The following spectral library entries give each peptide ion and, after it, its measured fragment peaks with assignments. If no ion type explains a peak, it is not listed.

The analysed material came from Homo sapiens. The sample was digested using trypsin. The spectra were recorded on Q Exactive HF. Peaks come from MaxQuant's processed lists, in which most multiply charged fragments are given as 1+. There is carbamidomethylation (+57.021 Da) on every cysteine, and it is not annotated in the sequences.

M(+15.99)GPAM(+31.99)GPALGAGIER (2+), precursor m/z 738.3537
175.119 | 16.1 "y(1)"
205.064 | 8.3 "b(2)"
302.117 | 7.8 "b(3)"
332.127 | 9.7 "internal-PAM(+31.99)"
389.149 | 8.8 "internal-GPAM(+31.99)"
472.186 | 16.7 "b(5)-64"
474.267 | 13.9 "y(4)"
529.207 | 8.1 "b(6)-64"
536.184 | 12.9 "b(5)"
602.326 | 50.0 "y(6)"
715.411 | 16.6 "y(7)"
883.500 | 47.4 "y(9)"
940.521 | 100.0 "y(10)"
1086.521 | 18.9 "y(11)-17"
1103.551 | 44.1 "y(11)"
1174.588 | 20.6 "y(12)"
1271.641 | 74.6 "y(13)"
1328.662 | 18.6 "y(14)"
1475.699 | 17.4 "parent"
How sure: probable, 90%